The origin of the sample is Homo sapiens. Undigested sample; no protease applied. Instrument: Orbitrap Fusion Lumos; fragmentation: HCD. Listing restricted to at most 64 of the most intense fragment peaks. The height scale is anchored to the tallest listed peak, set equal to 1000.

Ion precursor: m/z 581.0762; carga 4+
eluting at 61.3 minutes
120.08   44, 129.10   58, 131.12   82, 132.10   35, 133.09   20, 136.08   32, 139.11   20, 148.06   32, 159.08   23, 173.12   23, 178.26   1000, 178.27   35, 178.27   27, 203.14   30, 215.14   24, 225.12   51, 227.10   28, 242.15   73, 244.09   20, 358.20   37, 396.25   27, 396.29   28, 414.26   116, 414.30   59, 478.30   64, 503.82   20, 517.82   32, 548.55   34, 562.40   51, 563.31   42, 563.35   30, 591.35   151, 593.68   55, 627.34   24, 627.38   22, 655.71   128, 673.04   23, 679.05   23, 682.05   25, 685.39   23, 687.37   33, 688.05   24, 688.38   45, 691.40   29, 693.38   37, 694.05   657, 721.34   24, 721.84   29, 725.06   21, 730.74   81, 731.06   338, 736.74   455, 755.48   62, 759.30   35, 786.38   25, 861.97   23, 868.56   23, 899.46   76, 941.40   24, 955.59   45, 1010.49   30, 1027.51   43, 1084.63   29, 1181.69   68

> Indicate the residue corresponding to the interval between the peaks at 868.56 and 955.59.
The difference is 87.03, which corresponds to serine (S), residue mass 87.03.

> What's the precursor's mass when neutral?
2320.276 Da, where the mass equals 4 times (m/z − 1.00728).

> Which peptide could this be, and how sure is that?
IQDGEQRISLPESLKRIPIE
How sure: confident

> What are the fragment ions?
148.06 -> y1; 358.20 -> y3; 627.38 -> y5; 755.48 -> y6; 868.56 -> y7; 955.59 -> y8; 478.30 -> y8++; 1084.63 -> y9; 1181.69 -> y10; 591.35 -> y10++; 691.40 -> y12++; 593.68 -> y15+++; 655.71 -> y17+++; 694.05 -> y18+++; 736.74 -> y19+++; 242.15 -> b2; 1027.51 -> b9; 225.12 -> b2-NH3; 1010.49 -> b9-NH3; 227.10 -> int. PE; 244.09 -> int. QD

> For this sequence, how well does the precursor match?
Against the calculated m/z of 581.0760, the error is +0.3 ppm.

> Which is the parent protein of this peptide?
Complement C3 (C3, P01024), residues 275 to 294.

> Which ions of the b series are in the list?
b2 and b9.

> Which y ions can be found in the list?
y1, y3, y5, y6, y7, y8, y9, y10, y12, y15, y17, y18 and y19.